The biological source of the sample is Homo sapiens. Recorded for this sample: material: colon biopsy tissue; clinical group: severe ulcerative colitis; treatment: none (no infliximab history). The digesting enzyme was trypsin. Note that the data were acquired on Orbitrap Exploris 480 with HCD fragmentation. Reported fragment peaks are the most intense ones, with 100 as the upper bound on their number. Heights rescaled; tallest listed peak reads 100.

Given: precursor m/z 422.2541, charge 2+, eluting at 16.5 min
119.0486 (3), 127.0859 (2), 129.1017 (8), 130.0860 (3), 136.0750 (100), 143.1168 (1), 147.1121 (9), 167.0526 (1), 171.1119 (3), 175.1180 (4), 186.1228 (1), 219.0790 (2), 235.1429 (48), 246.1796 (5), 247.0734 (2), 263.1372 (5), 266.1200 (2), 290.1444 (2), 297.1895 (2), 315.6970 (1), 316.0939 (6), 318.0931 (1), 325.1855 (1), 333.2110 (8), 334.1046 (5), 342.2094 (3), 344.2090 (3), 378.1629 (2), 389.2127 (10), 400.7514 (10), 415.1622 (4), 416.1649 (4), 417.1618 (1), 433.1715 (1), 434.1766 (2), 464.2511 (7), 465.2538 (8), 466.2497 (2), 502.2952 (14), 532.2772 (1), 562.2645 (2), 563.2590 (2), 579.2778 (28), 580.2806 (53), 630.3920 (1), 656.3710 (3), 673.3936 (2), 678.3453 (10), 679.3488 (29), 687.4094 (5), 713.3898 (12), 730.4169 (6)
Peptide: LGK[+43.0058]IVDR (confidence 0.40)
Ions assigned: y1 at 175.1180 | y2 at 290.1444 | y3 at 389.2127 | y4 at 502.2952 | y5 at 673.3936 | y6 at 730.4169 | b2 at 171.1119 | b3 at 342.2094 | y5-NH3 at 656.3710 | y6-NH3 at 713.3898 | b3-NH3 at 325.1855 | a2 at 143.1168